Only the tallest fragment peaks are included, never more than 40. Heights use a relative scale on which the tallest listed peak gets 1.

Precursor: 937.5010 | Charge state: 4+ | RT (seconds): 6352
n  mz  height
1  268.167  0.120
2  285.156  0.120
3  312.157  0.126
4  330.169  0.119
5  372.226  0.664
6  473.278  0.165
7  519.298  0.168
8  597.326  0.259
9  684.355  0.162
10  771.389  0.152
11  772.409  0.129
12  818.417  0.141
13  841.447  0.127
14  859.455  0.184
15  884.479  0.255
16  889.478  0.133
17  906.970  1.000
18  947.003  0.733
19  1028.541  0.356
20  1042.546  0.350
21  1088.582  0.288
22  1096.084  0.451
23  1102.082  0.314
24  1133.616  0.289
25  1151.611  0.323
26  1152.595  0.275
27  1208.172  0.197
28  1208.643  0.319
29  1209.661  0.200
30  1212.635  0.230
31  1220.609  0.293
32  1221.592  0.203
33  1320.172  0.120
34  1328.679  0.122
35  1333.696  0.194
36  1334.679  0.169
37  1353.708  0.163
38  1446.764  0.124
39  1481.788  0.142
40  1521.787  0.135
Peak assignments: y3 +PQK (372.226) | y4 +T (473.278) | y7 +DAL (772.409) | y8 +S (859.455) | y12 (1353.708) | y13 +Q (1481.788) | y15++ +TV (841.447) | y17++ +PN (947.003) | y20++ +ANL (1096.084) | y22++ +QV (1209.661) | y31+++ (1088.582) | b3 +LTD (330.169) | b6 +PGL (597.326) | b7 +S (684.355) | b8 +S (771.389) | b9 +L (884.479) | b11 +SA (1042.546) | y16-H2O++ (889.478) | b3-H2O (312.157) | PGL internal (268.167) | VAN internal (285.156)
Best hit: LTDPGLSSLSALSSQVANLPNTVQHMLLSDALTPQK
Confidence in the match: 0.90
Also possible: n/a
Calculated mass: 3745.9560 Da; Precursor error: +5.0 ppm; Share of listed intensity explained: 50%; Cleavages seen: 17 of 35; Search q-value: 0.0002; From protein: Transcription factor 20 (Tcf20, Q9EPQ8)

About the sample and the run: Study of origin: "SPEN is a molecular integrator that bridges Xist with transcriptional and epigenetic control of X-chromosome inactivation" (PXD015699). Material from Mus musculus was analysed. Sample details: material: nuclear extract; extract: GFP-trap immunoprecipitate. Peptides were generated by digestion with trypsin. The instrument was Q Exactive HF-X, and the fragmentation method was HCD.